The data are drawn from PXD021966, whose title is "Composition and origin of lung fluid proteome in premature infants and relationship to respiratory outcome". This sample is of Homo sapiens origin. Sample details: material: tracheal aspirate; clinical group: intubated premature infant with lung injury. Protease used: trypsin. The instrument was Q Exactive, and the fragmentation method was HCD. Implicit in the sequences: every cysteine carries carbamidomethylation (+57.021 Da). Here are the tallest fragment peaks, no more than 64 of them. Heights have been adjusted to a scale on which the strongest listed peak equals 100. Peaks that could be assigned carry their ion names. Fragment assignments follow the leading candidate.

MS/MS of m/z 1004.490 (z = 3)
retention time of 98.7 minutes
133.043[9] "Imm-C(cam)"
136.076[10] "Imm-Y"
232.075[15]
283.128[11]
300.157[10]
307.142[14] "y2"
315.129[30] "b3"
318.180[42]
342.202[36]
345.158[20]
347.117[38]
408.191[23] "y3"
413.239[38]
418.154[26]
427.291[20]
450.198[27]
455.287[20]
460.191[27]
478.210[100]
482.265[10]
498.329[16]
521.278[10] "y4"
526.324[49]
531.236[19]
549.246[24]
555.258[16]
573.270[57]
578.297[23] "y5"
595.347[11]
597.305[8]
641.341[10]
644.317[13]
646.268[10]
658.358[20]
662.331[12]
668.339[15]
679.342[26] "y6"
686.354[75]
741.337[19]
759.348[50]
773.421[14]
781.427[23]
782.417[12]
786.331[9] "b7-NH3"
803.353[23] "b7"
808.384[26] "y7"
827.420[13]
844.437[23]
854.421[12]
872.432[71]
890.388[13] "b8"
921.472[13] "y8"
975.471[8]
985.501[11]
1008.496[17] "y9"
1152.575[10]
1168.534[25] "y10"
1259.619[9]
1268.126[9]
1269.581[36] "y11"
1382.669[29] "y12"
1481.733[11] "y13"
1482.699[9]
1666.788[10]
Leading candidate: AENYPEVSIDQVGQVLTCSLETGLTCK
Match confidence: almost certain, 99%
Share of listed intensity explained: 24%
Backbone bonds with an ion: 15 of 26
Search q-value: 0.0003
Neutral mass: 3010.448 Da
Order not shown by the fragments: A1-N3, Y4-V7, I9-Q14, C26-K27